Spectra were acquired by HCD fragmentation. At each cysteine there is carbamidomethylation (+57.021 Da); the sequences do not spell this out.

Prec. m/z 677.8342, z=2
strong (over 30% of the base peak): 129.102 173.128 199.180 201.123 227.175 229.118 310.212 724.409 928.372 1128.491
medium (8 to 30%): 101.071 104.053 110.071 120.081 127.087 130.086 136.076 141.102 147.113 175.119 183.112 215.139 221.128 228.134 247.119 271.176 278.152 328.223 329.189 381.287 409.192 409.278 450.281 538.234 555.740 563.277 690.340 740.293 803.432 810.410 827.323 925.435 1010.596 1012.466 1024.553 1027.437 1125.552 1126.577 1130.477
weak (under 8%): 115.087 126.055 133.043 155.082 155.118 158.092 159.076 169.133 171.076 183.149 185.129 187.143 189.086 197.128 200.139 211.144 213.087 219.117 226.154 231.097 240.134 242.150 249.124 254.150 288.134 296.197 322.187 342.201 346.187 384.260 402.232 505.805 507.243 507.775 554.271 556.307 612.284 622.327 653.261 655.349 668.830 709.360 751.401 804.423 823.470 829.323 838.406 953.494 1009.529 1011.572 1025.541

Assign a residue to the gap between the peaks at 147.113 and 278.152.
Difference 131.039, in line with methionine (M) (residue mass 131.040).

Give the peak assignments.
147.11 is y1; 278.15 is y2; 409.19 is y3; 538.23 is y4; 653.26 is y5; 740.29 is y6; 827.32 is y7; 928.37 is y8; 1027.44 is y9; 1128.49 is y10; 227.18 is b2; 328.22 is b3; 129.10 is y1-H2O; 130.09 is y1-NH3; 555.74 is y10-H2O 2+; 612.28 is y11-H2O 2+; 310.21 is b3-H2O; 409.28 is b4-H2O; 199.18 is a2; 668.83 is precursor-H2O 2+; 104.05 is immonium M

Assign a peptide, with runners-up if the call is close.
LLTVTSSDEMMK, 99%

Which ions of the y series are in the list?
y1, y2, y3, y4, y5, y6, y7, y8, y9 and y10.